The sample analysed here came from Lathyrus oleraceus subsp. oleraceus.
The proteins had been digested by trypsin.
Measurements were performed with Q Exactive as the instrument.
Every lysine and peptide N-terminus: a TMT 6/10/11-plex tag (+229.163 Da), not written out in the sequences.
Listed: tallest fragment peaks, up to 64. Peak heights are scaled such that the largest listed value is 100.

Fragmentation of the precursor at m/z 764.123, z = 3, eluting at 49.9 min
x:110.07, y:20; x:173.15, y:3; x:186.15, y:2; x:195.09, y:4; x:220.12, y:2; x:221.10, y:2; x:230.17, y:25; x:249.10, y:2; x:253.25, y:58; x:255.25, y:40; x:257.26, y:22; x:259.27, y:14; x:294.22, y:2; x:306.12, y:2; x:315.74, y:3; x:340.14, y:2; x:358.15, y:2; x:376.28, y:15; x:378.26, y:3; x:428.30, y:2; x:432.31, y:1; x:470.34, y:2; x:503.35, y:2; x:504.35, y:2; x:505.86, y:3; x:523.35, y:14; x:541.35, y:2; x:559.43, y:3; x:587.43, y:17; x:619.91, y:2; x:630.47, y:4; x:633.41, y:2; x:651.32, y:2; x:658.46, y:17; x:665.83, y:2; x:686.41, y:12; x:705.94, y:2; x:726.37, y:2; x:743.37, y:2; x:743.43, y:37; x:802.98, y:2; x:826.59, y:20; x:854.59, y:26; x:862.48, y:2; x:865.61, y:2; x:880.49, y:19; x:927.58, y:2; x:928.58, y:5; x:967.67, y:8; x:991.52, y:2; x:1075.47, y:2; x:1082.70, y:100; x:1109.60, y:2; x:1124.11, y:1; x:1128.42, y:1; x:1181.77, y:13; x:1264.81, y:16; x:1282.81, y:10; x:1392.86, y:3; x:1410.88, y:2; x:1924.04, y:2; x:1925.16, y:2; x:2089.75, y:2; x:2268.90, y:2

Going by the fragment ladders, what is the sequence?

A precursor at m/z 764.123 with charge 3+ means a neutral mass of 2289.347 Da.

y series, read from the C-terminus, starting from water plus a proton (19.018):
y1 376.28: +357.26 = K(+229.16)
y2 523.35: +147.07 = F
y3 686.41: +163.06 = Y
y4 743.43: +57.02 = G
y5 880.49: +137.06 = H
y7 1109.60: +229.11 = tentatively Q + T, order unknown
From the final y ion to the whole peptide (MH+): 1180.75 = a gap that this step does not resolve

b series (read from the N-terminus; start 1.007, a proton):
b1 587.43: +586.42 = K(+229.16) with the terminal +229.16
b2 658.46: +71.03 = A
b4 854.59: +196.13 = tentatively P + V, order unknown
b5 967.67: +113.08 = L/I
b6 1082.70: +115.03 = D
b7 1181.77: +99.07 = V
b8 1282.81: +101.04 = T
b9 1410.88: +128.07 = Q

What the steps support is KA[gap 196.13]LDVTQHGYFK; they leave the rest open. L = Leu or Ile.

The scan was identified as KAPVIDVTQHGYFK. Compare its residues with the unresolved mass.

- PV: calculated 196.121, observed 196.13
Its calculated mass is 2289.345 Da, and the precursor gives 2289.347.

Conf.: firm, 99%
Ions assigned:
immonium H	110.07
int HG	195.09
tag ion	230.17
b1 2+	294.22
int HGY	358.15
y1	376.28
b3 2+	378.26
y2	523.35
a1	559.43
b1	587.43
a2	630.47
b2	658.46
y3	686.41
b9 2+	705.94
y4	743.43
b11 2+	802.98
a4	826.59
b4	854.59
y5	880.49
b5	967.67
y6-NH3	991.52
b6	1082.70
y7	1109.60
b7	1181.77
b8-H2O	1264.81
b8	1282.81
b9-H2O	1392.86
b9	1410.88